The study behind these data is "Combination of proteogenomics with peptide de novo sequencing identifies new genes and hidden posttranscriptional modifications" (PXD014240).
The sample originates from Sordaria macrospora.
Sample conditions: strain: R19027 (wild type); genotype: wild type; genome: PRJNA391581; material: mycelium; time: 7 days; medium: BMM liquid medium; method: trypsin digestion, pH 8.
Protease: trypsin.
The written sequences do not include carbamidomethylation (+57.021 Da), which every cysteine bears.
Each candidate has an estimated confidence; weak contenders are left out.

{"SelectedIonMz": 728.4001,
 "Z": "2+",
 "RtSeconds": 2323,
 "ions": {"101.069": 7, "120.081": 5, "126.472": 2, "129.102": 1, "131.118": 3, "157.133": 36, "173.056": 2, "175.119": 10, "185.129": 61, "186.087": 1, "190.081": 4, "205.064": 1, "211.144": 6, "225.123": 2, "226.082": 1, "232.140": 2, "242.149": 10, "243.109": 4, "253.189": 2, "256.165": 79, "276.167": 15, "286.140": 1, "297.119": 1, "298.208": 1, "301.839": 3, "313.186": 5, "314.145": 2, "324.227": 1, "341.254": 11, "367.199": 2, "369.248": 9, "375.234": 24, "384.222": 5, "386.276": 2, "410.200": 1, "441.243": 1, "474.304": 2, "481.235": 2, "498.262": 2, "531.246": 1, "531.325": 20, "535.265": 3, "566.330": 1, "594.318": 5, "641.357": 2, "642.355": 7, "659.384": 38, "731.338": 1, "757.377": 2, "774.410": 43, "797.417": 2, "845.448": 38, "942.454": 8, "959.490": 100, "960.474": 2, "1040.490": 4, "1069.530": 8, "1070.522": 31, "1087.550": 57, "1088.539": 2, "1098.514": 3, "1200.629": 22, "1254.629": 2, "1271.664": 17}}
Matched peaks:
y1 +R	175.119
y2 +T	276.167
y3 +V	375.234
y4 +V	474.304
y5 +G	531.325
y6 +Q	659.384
y7 +D	774.410
y8 +A	845.448
y9 +N	959.490
y10 +Q	1087.550
y11 +L	1200.629
y12 +A	1271.664
b2 +AL	185.129
b3 +A	256.165
b4 +L	369.248
b8	797.417
y6-NH3	642.355
y7-NH3	757.377
y9-NH3	942.454
y10-H2O	1069.530
y10-NH3	1070.522
a2	157.133
a4	341.254
internal-NA	186.087
internal-LQ	242.149
internal-QN	243.109
internal-ALQ	313.186
internal-QNA	314.145
internal-QGVV	384.222
imm Q	101.069
Peptide matches:
* ALALQNADQGVVTR [secure, 99%]
Mods: none
Molecular formula: C61H106N20O21
Mass error: +1.0 ppm
Backbone bonds with an ion: 12 of 13
Source protein: glutamate--tRNA ligase (SMACR_05130, A0A8S8ZMM9)
Position in protein: 111-124
Taxon: Sordaria macrospora
Neutral mass: 1454.786 Da
Cleavage: one end was not made by the enzyme